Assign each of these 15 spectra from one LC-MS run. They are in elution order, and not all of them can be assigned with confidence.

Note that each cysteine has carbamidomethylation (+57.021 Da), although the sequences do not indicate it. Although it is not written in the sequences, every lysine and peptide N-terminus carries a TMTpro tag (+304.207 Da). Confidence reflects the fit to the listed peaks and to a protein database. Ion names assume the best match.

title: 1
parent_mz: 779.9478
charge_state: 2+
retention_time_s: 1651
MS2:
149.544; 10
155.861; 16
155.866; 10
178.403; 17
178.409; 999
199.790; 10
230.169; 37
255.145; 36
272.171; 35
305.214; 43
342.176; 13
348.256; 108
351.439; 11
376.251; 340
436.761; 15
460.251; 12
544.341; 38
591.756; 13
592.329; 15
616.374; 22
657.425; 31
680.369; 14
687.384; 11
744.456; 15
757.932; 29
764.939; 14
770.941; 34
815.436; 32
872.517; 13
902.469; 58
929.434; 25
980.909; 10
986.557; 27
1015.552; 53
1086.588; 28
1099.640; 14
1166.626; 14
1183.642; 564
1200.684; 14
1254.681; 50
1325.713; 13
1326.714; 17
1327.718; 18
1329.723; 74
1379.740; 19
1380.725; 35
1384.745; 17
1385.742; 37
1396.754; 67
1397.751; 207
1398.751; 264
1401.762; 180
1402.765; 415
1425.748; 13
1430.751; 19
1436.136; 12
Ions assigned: 272.17 [y(2) +PR], 460.25 [y(4) +TS], 687.38 [y(6) +NL], 815.44 [y(8) +GA], 902.47 [y(9) +S], 1015.55 [y(10) +L], 1086.59 [y(11) +A], 1183.64 [y(12) +P], 592.33 [y(12)²⁺], 376.25 [b(1) +A], 544.34 [b(3) +PA], 657.43 [b(4) +L], 744.46 [b(5) +S], 872.52 [b(7) +GA], 986.56 [b(8) +N], 1099.64 [b(9) +L], 1200.68 [b(10) +T], 255.15 [y(2)-NH3], 342.18 [y(3)-NH3], 1166.63 [y(12)-NH3], 348.26 [a(1)], 770.94 [precursor-H2O²⁺], 305.21 [whole tag]
Proposed peptides:
- APALSGANLTSPR, high, 99%

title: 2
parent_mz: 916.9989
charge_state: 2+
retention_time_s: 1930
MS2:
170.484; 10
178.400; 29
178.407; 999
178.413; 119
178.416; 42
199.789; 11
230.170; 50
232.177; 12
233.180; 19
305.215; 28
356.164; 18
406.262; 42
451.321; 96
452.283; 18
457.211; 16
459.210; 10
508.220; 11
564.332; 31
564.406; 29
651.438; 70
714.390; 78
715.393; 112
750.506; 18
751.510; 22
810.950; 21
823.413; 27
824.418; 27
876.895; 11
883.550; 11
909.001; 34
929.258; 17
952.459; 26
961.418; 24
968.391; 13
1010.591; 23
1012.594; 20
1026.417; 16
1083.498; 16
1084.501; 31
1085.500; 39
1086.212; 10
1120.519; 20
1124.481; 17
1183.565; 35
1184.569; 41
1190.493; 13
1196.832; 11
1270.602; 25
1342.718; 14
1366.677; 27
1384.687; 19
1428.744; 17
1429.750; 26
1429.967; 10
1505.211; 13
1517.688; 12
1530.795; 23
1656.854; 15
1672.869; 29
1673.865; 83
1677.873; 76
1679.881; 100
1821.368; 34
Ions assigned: 451.32 [y(1) +K], 564.41 [y(2) +L], 651.44 [y(3) +S], 750.51 [y(4) +V], 1010.59 [y(6) +EM], 406.26 [b(1) +T], 564.33 [b(3) +SA], 823.41 [b(6) +SGD], 952.46 [b(7) +E], 1083.50 [b(8) +M], 305.22 [whole tag], 824.42 [b(6) 13C]
Proposed peptides:
- TSASGDEMVSLK, fairly high, 90%

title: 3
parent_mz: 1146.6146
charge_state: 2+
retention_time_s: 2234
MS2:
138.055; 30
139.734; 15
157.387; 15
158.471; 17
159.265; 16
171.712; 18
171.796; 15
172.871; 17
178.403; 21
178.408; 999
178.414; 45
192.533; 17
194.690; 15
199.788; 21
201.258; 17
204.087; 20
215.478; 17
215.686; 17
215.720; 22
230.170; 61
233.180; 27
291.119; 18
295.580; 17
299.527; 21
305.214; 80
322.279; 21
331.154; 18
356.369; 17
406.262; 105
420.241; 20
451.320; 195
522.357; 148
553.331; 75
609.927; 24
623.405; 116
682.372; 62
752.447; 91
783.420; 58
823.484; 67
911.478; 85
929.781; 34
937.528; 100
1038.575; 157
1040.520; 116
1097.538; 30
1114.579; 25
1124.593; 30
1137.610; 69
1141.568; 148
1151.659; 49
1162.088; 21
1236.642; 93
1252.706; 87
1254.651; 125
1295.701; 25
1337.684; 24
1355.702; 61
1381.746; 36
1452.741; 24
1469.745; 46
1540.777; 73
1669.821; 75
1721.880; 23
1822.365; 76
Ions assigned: 451.32 [y(1) +K], 522.36 [y(2) +A], 623.41 [y(3) +T], 752.45 [y(4) +E], 823.48 [y(5) +A], 937.53 [y(6) +N], 1038.58 [y(7) +T], 1151.66 [y(8) +I], 1252.71 [y(9) +T], 1381.75 [y(10) +E], 406.26 [b(1) +T], 553.33 [b(2) +F], 682.37 [b(3) +T(fo)], 783.42 [b(4) +T], 911.48 [b(5) +Q], 1040.52 [b(6) +E], 1141.57 [b(7) +T], 1254.65 [b(8) +I], 1355.70 [b(9) +T], 1469.75 [b(10) +N], 1540.78 [b(11) +A], 1669.82 [b(12) +E], 1721.88 [y(13)-H2O], 1236.64 [b(8)-H2O], 1337.68 [b(9)-H2O], 1137.61 [precursor-H2O²⁺], 305.21 [whole tag]
Proposed peptides:
- TFT(fo)TQETITNAETAK, fairly high, 90%

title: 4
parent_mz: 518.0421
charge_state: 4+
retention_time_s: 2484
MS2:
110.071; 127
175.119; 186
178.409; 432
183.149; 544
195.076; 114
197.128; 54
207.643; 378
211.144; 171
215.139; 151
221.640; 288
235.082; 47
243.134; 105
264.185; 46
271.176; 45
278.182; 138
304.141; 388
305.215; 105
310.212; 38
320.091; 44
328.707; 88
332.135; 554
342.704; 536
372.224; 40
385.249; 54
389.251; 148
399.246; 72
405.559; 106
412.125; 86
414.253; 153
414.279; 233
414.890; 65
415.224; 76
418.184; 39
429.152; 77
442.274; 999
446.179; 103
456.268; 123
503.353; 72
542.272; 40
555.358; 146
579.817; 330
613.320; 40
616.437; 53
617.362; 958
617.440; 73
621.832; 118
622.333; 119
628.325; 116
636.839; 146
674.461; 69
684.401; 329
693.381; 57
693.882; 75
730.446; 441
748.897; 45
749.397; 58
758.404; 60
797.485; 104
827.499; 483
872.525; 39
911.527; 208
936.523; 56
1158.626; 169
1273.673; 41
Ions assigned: 175.12 [y(1) +R], 389.25 [y(3) +TL], 617.36 [y(5) +VE], 730.45 [y(6) +I], 827.50 [y(7) +P], 414.25 [y(7)²⁺], 1158.63 [y(10) +PD(-h2o)H], 579.82 [y(10)²⁺], 636.84 [y(11)²⁺ +N], 693.38 [y(12)²⁺ +I], 442.27 [b(1) +H], 221.64 [b(1)²⁺], 555.36 [b(2) +L], 278.18 [b(2)²⁺], 684.40 [b(3) +E], 342.70 [b(3)²⁺], 797.49 [b(4) +I], 399.25 [b(4)²⁺], 911.53 [b(5) +N], 456.27 [b(5)²⁺], 621.83 [b(8)²⁺ +PD(-h2o)H], 414.89 [b(8)³⁺], 271.18 [y(2)-NH3], 372.22 [y(3)-NH3], 628.33 [y(11)-NH3²⁺], 748.90 [y(13)-H2O²⁺], 613.32 [b(8)-NH3²⁺], 414.28 [a(1)], 183.15 [internal PI-CO], 195.08 [internal PD(-h2o)], 197.13 [internal TL-H2O], 211.14 [internal PI], 215.14 [internal TL], 235.08 [internal D(-h2o)H], 243.13 [internal LE], 310.21 [internal PIV], 332.14 [internal PD(-h2o)H], 446.18 [internal NPD(-h2o)H], 542.27 [internal PD(-h2o)HPI], 110.07 [Imm-H], 305.22 [whole tag], 415.22 [b(8)³⁺ 13C], 622.33 [b(8)²⁺ 13C], 693.88 [y(12)²⁺ 13C], 749.40 [y(13)-H2O²⁺ 13C]
Proposed peptides:
- HLEINPD(-h2o)HPIVETLR, fairly high, 85%

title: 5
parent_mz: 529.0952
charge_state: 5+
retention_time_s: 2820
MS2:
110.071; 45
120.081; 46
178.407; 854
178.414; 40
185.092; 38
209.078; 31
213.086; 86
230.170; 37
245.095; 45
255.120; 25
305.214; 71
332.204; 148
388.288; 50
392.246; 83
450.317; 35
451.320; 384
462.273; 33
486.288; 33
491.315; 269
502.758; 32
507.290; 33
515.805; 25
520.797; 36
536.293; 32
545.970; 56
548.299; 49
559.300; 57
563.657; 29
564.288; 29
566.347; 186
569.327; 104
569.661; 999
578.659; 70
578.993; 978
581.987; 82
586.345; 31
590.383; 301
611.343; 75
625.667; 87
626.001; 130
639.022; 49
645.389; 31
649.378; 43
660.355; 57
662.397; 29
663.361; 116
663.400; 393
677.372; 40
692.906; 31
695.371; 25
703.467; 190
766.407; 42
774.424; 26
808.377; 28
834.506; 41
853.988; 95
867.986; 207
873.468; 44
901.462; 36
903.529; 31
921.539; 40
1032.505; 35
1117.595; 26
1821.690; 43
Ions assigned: 451.32 [y(1) +K], 566.35 [y(2) +D], 663.40 [y(3) +P], 332.20 [y(3)²⁺], 392.25 [b(1) +S], 491.32 [b(2) +V], 590.38 [b(3) +V], 703.47 [b(4) +L], 834.51 [b(5) +M], 921.54 [b(6) +S], 586.35 [b(8)²⁺ +HL], 692.91 [b(10)²⁺ +GR], 462.27 [b(10)³⁺], 545.97 [b(13)³⁺ +PD(-h2o)G], 867.99 [b(14)²⁺ +V], 578.99 [b(14)³⁺], 611.34 [b(15)³⁺ +P], 660.36 [b(16)³⁺ +M(ox)], 645.39 [y(3)-H2O], 903.53 [b(6)-H2O], 520.80 [b(7)-H2O²⁺], 185.09 [internal PD-CO], 213.09 [internal PD], 245.10 [internal PM(ox)], 110.07 [Imm-H], 305.21 [whole tag]
Proposed peptides:
- SVVLMSHLGRPD(-h2o)GVPM(ox)PDK, medium, 80%

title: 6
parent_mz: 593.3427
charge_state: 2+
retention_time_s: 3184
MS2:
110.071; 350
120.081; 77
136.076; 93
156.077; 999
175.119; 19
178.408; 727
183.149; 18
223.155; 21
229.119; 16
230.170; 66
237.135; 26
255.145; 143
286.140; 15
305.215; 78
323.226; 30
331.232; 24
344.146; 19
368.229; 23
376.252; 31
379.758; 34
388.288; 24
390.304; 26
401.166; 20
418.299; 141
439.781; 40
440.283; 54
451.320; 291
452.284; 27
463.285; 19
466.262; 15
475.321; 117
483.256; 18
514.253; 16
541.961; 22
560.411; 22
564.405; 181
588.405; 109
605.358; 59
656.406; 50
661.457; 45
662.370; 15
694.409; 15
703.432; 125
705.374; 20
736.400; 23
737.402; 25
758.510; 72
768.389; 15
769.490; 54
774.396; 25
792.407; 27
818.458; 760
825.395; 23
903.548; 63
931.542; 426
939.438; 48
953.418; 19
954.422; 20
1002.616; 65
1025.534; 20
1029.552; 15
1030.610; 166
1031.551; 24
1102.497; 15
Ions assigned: 156.08 [y(1) +H], 255.15 [y(2) +V], 368.23 [y(3) +L], 483.26 [y(4) +D], 768.39 [y(7) +GID], 418.30 [b(1) +L], 475.32 [b(2) +G], 588.41 [b(3) +I], 703.43 [b(4) +D], 818.46 [b(5) +D], 931.54 [b(6) +L], 1030.61 [b(7) +V], 237.14 [y(2)-H2O], 390.30 [a(1)], 560.41 [a(3)], 903.55 [a(6)], 1002.62 [a(7)], 229.12 [internal ID], 286.14 [internal GID], 344.15 [internal IDD], 401.17 [internal GIDD], 110.07 [Imm-H], 305.22 [whole tag]
Proposed peptides:
- LGIDDLVH, high, 99%

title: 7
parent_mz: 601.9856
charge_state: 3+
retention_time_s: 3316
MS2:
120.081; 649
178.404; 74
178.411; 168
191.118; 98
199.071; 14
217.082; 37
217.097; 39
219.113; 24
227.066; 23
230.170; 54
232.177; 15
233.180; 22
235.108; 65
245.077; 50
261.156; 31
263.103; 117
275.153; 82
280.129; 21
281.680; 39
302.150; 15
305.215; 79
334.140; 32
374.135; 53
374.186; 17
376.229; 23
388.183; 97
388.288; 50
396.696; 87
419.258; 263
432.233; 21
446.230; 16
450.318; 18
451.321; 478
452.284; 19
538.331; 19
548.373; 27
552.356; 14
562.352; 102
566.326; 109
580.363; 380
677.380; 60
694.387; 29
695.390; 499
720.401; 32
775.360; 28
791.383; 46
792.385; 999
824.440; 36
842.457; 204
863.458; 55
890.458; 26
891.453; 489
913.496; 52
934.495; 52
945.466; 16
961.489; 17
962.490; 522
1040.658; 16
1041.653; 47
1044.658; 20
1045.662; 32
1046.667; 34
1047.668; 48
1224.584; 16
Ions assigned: 451.32 [y(1) +K], 580.36 [y(2) +E], 695.39 [y(3) +D], 842.46 [y(4) +F], 913.50 [y(5) +A], 419.26 [b(1) +N], 566.33 [b(2) +F], 792.39 [b(4) +ED(-h2o)], 891.45 [b(5) +V], 962.49 [b(6) +A], 1224.58 [b(8) +FD], 562.35 [y(2)-H2O], 281.68 [y(2)-H2O²⁺], 677.38 [y(3)-H2O], 824.44 [y(4)-H2O], 775.36 [b(4)-NH3], 945.47 [b(6)-NH3], 538.33 [a(2)], 863.46 [a(5)], 934.50 [a(6)], 191.12 [internal AF-CO], 199.07 [internal ED(-h2o)-CO], 217.08 [internal DE-CO], 219.11 [internal AF], 227.07 [internal ED(-h2o)], 235.11 [internal FD-CO], 245.08 [internal DE], 263.10 [internal FD], 334.14 [internal AFD], 374.14 [internal FED(-h2o)], 120.08 [Imm-F], 305.22 [whole tag]
Proposed peptides:
- NFED(-h2o)VAFDEK, low, 55%
- NFE(-h2o)DVAFDEK, very low, 30%
The fragments leave the site open.

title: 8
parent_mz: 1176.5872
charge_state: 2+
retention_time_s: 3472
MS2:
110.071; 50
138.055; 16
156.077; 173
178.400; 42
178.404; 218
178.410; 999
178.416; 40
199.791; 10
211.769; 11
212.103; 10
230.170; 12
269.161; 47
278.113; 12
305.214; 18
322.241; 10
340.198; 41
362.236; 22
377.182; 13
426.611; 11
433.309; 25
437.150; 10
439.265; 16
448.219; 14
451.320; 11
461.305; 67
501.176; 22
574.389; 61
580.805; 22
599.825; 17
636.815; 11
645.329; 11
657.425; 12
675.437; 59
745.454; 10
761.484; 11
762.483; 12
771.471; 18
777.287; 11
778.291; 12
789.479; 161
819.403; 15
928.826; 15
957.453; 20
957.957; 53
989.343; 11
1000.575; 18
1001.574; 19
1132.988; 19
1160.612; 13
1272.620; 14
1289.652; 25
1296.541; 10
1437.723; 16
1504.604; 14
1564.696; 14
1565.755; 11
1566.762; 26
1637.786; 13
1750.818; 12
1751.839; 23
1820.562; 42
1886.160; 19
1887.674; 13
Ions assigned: 156.08 [y(1) +H], 269.16 [y(2) +I], 340.20 [y(3) +A], 439.27 [y(4) +V], 362.24 [b(1) +G], 461.31 [b(2) +V], 574.39 [b(3) +L], 675.44 [b(4) +T], 789.48 [b(5) +N], 1000.58 [b(7) +PN], 1160.61 [b(8) +C], 1289.65 [b(9) +E], 1565.76 [b(11) +FE], 657.43 [b(4)-H2O], 771.47 [b(5)-H2O], 1272.62 [b(9)-NH3], 433.31 [a(2)], 761.48 [a(5)], 377.18 [internal NYV], 437.15 [internal CEF], 448.22 [internal ANYV], 501.18 [internal PNCE], 777.29 [internal PNCEFE], 110.07 [Imm-H], 305.21 [whole tag], 1001.57 [b(7) 13C]
Proposed peptides:
- GVLTNPNCEFEANYVAIH, high, 99%

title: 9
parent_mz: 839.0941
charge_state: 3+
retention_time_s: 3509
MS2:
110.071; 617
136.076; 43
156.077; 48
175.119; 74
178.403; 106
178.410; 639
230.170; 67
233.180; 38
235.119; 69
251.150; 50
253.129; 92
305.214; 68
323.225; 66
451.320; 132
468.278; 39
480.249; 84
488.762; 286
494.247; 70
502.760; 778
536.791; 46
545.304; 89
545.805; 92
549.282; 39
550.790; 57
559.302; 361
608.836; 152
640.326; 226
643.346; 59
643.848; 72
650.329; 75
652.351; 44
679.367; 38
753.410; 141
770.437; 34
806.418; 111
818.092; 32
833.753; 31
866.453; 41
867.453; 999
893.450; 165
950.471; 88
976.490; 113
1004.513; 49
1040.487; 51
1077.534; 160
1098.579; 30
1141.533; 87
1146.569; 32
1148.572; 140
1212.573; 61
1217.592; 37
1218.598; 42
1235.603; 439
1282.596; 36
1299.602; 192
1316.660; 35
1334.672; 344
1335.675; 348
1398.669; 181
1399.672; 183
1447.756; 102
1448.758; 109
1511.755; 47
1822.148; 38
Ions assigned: 175.12 [y(1) +R], 549.28 [y(4) +TCL], 650.33 [y(5) +T], 806.42 [y(7) +GV], 893.45 [y(8) +S], 1040.49 [y(9) +M(ox)], 1141.53 [y(10) +T], 1212.57 [y(11) +A], 1299.60 [y(12) +S], 1398.67 [y(13) +V], 1511.76 [y(14) +L], 468.28 [b(1) +Y], 640.33 [b(3) +GD], 753.41 [b(4) +L], 867.45 [b(5) +N], 1004.51 [b(6) +H], 502.76 [b(6)²⁺], 559.30 [b(7)²⁺ +L], 608.84 [b(8)²⁺ +V], 652.35 [b(9)²⁺ +S], 976.49 [y(9)-CH4SO], 1077.53 [y(10)-CH4SO], 1148.57 [y(11)-CH4SO], 1235.60 [y(12)-CH4SO], 1334.67 [y(13)-CH4SO], 1447.76 [y(14)-CH4SO], 494.25 [b(6)-NH3²⁺], 550.79 [b(7)-NH3²⁺], 643.35 [b(9)-H2O²⁺], 251.15 [internal HL], 110.07 [Imm-H], 136.08 [Imm-Y], 305.21 [whole tag], 643.85 [b(9)-H2O²⁺ 13C], 1335.68 [y(13)-CH4SO 13C], 1399.67 [y(13) 13C], 1448.76 [y(14)-CH4SO 13C]
Proposed peptides:
- YGDLNHLVSATM(ox)SGVTTCLR, high, 99%

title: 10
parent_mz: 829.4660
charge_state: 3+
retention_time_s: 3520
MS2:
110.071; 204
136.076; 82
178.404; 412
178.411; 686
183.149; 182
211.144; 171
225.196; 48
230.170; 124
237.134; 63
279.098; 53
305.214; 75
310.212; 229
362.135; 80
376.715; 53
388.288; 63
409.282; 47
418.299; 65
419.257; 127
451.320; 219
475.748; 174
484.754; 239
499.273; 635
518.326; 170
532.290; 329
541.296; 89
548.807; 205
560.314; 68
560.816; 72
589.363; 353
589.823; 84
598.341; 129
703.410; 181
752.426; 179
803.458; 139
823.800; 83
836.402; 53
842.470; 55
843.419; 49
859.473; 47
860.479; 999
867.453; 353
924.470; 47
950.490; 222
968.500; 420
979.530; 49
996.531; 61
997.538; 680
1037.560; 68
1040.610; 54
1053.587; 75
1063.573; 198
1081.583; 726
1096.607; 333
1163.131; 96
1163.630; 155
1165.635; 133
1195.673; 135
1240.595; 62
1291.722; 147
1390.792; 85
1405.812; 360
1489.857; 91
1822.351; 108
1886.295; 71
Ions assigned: 451.32 [y(1) +K], 803.46 [y(5)], 860.48 [y(6) +G], 997.54 [y(7) +H], 499.27 [y(7)²⁺], 1096.61 [y(8) +V], 548.81 [y(8)²⁺], 1195.67 [y(9) +V], 598.34 [y(9)²⁺], 1405.81 [y(11) +PI], 703.41 [y(11)²⁺], 419.26 [b(1) +N], 518.33 [b(2) +V], 589.36 [b(3) +A], 752.43 [b(4) +Y], 867.45 [b(5) +D], 968.50 [b(6) +T], 1081.58 [b(7) +L], 1291.72 [b(9) +PI], 1390.79 [b(10) +V], 1489.86 [b(11) +V], 842.47 [b(13)²⁺ +HG], 979.53 [y(7)-H2O], 589.82 [y(9)-NH3²⁺], 859.47 [y(14)-NH3²⁺], 950.49 [b(6)-H2O], 1063.57 [b(7)-H2O], 1053.59 [a(7)], 823.80 [precursor-NH3³⁺], 183.15 [internal LP-CO], 211.14 [internal LP], 237.13 [internal VH], 279.10 [internal YD], 310.21 [internal PIV], 409.28 [internal PIVV], 110.07 [Imm-H], 136.08 [Imm-Y], 305.21 [whole tag]
Proposed peptides:
- NVAYDTLPIVVHGN(-nh3)GPTK, medium, 70%

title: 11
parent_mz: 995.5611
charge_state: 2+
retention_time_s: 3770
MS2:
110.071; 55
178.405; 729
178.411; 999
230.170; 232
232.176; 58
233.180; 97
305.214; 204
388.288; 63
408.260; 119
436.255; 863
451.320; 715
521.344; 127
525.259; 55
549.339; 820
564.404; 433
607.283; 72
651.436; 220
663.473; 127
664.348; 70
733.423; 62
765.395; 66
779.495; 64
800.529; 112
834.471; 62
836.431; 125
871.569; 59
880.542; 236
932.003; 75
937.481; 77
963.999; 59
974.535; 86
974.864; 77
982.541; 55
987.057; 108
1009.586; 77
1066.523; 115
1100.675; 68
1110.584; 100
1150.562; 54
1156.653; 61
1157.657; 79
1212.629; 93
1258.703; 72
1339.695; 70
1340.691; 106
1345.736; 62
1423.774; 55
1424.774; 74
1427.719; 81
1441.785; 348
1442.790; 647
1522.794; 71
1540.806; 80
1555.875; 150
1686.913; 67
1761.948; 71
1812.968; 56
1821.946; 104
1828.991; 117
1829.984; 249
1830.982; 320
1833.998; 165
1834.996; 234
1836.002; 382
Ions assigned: 451.32 [y(1) +K], 564.40 [y(2) +L], 651.44 [y(3) +S], 779.50 [y(4) +Q], 880.54 [y(5) +T], 1009.59 [y(6) +E], 1156.65 [y(7) +F], 1441.79 [y(10) +PST], 436.26 [b(1) +M], 549.34 [b(2) +L], 733.42 [b(4) +PS], 834.47 [b(5) +T], 1110.58 [b(7) +FE], 1339.70 [b(9) +TQ], 1423.77 [y(10)-H2O], 408.26 [a(1)], 521.34 [a(2)], 987.06 [precursor-NH3²⁺], 305.21 [whole tag], 1157.66 [y(7) 13C], 1340.69 [b(9) 13C], 1424.77 [y(10)-H2O 13C]
Proposed peptides:
- MLPSTFETQSLK, high, 99%

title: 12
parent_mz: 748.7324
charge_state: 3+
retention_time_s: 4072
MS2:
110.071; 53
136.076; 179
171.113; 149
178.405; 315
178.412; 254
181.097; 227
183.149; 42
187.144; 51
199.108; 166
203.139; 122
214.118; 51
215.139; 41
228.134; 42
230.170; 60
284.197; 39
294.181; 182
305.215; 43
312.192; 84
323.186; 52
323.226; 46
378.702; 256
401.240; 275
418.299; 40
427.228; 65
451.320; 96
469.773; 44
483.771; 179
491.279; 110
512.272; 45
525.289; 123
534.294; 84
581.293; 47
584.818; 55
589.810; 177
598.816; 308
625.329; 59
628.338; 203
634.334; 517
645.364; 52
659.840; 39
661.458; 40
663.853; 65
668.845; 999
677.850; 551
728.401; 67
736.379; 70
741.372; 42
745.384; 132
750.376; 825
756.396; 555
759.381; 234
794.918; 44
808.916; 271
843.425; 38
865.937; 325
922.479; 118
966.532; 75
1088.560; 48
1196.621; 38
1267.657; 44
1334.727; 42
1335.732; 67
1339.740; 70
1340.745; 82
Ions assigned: 203.14 [y(2) +IA], 401.24 [y(4) +PT], 491.28 [b(2) +AD], 628.34 [b(3) +H], 756.40 [b(4) +Q], 378.70 [b(4)²⁺], 427.23 [b(5)²⁺ +P], 966.53 [b(6) +L], 483.77 [b(6)²⁺], 534.29 [b(7)²⁺ +T], 1196.62 [b(8) +E], 598.82 [b(8)²⁺], 1267.66 [b(9) +A], 634.33 [b(9)²⁺], 677.85 [b(10)²⁺ +S], 759.38 [b(11)²⁺ +Y], 808.92 [b(12)²⁺ +V], 865.94 [b(13)²⁺ +N], 922.48 [b(14)²⁺ +L], 525.29 [b(7)-H2O²⁺], 589.81 [b(8)-H2O²⁺], 625.33 [b(9)-H2O²⁺], 668.85 [b(10)-H2O²⁺], 750.38 [b(11)-H2O²⁺], 728.40 [a(4)], 171.11 [internal PT-CO], 181.10 [internal PT-H2O], 187.14 [internal LT-CO], 199.11 [internal PT], 214.12 [internal VN], 215.14 [internal LT], 228.13 [internal NL], 294.18 [internal PLT-H2O], 312.19 [internal PLT], 512.27 [internal PLTEA], 110.07 [Imm-H], 136.08 [Imm-Y], 305.22 [whole tag]
Proposed peptides:
- ADHQPLTEASYVNLPTIA, high, 99%

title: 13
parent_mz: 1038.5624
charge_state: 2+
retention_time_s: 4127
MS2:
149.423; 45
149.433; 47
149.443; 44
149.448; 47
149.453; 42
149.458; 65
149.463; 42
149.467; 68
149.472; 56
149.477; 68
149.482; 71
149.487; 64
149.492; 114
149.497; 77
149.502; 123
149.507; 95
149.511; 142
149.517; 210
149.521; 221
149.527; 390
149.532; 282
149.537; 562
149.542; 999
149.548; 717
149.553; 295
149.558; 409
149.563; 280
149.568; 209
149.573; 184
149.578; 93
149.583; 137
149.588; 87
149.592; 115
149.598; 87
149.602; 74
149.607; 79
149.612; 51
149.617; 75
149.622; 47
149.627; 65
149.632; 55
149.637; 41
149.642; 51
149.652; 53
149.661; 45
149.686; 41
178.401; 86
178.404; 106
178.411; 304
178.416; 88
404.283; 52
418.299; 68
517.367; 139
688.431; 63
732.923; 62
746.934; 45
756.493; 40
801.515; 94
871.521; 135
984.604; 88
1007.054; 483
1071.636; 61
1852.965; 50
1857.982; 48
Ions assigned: 404.28 [b(1) +V], 517.37 [b(2) +I], 756.49 [b(5) +PAA], 871.52 [b(6) +D], 984.60 [b(7) +L], 1071.64 [b(8) +S]
Proposed peptides:
- VIPAADLSQQISTAGTEA, medium, 70%

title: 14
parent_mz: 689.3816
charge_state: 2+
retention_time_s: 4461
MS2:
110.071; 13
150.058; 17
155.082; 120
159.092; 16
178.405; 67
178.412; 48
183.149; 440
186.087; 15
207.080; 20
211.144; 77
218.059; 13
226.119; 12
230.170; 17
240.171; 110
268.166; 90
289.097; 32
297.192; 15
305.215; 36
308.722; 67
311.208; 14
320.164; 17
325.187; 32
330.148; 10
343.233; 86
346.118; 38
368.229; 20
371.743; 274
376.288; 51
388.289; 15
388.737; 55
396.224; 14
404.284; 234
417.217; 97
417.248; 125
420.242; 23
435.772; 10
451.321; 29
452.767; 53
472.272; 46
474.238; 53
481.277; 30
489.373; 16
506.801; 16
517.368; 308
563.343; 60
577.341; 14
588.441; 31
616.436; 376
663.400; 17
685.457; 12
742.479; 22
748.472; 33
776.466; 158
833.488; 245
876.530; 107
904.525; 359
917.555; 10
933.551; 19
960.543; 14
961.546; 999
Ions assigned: 150.06 [y(1) +M], 207.08 [y(2) +G], 320.16 [y(3) +I], 417.22 [y(4) +P], 474.24 [y(5) +G], 404.28 [b(1) +V], 517.37 [b(2) +L], 616.44 [b(3) +V], 776.47 [b(4) +C], 833.49 [b(5) +G], 904.53 [b(6) +A], 961.55 [b(7) +G], 376.29 [a(1)], 489.37 [a(2)], 588.44 [a(3)], 748.47 [a(4)], 876.53 [a(6)], 933.55 [a(7)], 155.08 [internal GP], 183.15 [internal PI-CO], 186.09 [internal GAG], 211.14 [internal PI], 218.06 [internal CG], 226.12 [internal AGP], 268.17 [internal GPI], 289.10 [internal CGA], 325.19 [internal GPIG], 346.12 [internal CGAG], 305.22 [whole tag]
Proposed peptides:
- VLVCGAGPIGM, high, 99%

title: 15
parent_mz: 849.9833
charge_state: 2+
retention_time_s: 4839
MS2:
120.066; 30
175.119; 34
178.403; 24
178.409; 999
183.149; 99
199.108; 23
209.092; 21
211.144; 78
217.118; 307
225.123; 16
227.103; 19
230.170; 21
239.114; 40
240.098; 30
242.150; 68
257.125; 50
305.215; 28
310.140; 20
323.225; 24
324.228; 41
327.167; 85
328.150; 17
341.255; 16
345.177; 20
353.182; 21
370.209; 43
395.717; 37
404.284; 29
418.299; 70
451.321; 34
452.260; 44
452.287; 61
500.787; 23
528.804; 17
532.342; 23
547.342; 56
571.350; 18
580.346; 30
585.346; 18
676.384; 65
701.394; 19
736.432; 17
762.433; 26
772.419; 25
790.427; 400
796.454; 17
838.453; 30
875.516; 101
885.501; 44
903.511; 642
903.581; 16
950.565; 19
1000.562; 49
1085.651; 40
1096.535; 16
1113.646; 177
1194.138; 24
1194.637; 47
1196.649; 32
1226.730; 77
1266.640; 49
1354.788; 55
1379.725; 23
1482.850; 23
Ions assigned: 120.07 [y(1) +T], 217.12 [y(2) +P], 345.18 [y(3) +Q], 796.45 [y(7)], 418.30 [b(1) +L], 547.34 [b(2) +E], 676.38 [b(3) +E], 790.43 [b(4) +N], 903.51 [b(5) +L], 1000.56 [b(6) +P], 1113.65 [b(7) +I], 1226.73 [b(8) +L], 1354.79 [b(9) +Q], 1482.85 [b(10) +Q], 199.11 [y(2)-H2O], 327.17 [y(3)-H2O], 328.15 [y(3)-NH3], 772.42 [b(4)-H2O], 885.50 [b(5)-H2O], 762.43 [a(4)], 875.52 [a(5)], 1085.65 [a(7)], 183.15 [internal LP-CO], 211.14 [internal LP], 242.15 [internal LQ], 257.13 [internal QQ], 324.23 [internal LPI], 370.21 [internal LQQ], 452.29 [internal PILQ], 580.35 [internal PILQQ], 305.22 [whole tag]
Proposed peptides:
- LEENLPILQQPT, high, 99%

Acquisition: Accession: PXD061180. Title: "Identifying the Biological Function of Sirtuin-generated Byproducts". The sample originates from Homo sapiens. Sample conditions: strain: HCT116; material: cell lysate; extract: soluble fraction after 48-58 °C heat gradient; multiplexed treatments: water control, O-acetyl-ADP-ribose, ADP-ribose, nicotinamide, NAD, AMP (1 mM each). The peptides come from proteins digested with trypsin. Acquired on Orbitrap Fusion Lumos with HCD.